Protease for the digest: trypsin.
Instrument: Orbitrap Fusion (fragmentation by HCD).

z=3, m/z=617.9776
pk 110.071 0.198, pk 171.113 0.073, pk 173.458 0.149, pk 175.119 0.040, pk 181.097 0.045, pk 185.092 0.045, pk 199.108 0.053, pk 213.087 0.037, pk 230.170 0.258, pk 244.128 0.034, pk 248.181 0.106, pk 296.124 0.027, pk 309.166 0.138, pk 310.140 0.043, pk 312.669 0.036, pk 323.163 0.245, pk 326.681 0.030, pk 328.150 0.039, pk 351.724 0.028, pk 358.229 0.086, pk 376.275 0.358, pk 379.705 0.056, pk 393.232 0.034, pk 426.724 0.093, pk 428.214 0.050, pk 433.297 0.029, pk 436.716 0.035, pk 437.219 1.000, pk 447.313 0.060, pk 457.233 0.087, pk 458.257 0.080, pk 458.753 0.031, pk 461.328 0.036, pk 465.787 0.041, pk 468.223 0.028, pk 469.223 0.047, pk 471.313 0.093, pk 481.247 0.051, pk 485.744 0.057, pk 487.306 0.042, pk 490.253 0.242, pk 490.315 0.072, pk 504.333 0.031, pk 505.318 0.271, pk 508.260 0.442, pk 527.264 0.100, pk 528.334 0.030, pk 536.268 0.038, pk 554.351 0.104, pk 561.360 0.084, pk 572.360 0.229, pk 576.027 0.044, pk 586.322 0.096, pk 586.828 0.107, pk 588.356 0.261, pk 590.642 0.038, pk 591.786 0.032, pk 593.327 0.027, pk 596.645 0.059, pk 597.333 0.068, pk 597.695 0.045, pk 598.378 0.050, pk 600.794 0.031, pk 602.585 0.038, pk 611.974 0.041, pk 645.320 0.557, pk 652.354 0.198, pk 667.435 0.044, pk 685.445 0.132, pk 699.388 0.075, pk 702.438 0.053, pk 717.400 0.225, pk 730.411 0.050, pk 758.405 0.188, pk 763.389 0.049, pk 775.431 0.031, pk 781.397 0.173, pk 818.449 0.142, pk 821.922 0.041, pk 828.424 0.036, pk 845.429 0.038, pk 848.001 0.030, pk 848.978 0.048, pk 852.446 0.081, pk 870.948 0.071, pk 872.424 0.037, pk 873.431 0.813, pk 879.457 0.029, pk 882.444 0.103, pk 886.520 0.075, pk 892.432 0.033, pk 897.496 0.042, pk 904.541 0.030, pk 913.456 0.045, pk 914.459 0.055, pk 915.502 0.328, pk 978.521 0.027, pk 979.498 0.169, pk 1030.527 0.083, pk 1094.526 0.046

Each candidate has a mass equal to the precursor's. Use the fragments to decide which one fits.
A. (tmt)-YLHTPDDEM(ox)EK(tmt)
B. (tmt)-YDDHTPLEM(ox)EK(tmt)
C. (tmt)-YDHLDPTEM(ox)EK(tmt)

C

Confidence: 99%
Fragment ions:
imm(H) 110.071
internal-PT-CO 171.113
internal-PT-H2O 181.097
internal-DP-CO 185.092
internal-PT 199.108
internal-DP 213.087
cleaved tag 230.170
internal-PTE-H2O 310.140
b3++ 323.163
y3++ 326.681
internal-PTE 328.150
y1+ 376.275
b4++ 379.705
b1+ 393.232
b5-H2O++ 428.214
b5++ 437.219
y6-H2O++ 481.247
b6++ 485.744
y2-H2O+ 487.306
y6++ 490.253
y2+ 505.318
b2+ 508.260
b7-H2O++ 527.264
b7++ 536.268
y3-CH4SO+ 588.356
b8-H2O++ 591.786
precursor-CH4SO+++ 596.645
b8++ 600.794
precursor-H2O+++ 611.974
b3+ 645.320
y3+ 652.354
y4-CH4SO+ 717.400
a4+ 730.411
b4+ 758.405
y4-H2O+ 763.389
y4+ 781.397
y5-CH4SO+ 818.449
b5+ 873.431
y5+ 882.444
y6-CH4SO+ 915.502
y6+ 979.498
y7-CH4SO+ 1030.527
y7+ 1094.526